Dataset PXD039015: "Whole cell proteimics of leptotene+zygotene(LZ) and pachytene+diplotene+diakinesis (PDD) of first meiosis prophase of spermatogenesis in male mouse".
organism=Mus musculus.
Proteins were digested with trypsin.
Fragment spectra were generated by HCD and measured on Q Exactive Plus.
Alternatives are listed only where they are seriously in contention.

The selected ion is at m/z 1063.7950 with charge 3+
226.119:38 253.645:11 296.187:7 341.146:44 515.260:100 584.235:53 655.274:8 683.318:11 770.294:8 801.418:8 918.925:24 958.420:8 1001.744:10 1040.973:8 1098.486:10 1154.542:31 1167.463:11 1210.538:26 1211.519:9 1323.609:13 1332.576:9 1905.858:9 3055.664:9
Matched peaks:
  515.260 y(4)
  1154.542 y(10)
  918.925 y(16)^2+
  1210.538 y(22)^2+
  584.235 b(6)
  655.274 b(7) +A
  770.294 b(8) +D
  1167.463 b(12)
  683.318 y(6)-H2O
  226.119 int(PQ)
  341.146 int(DPQ)
Peptide call: ADPQDGADPQDGADPQDRADPQDLADPQDR (confidence 60%)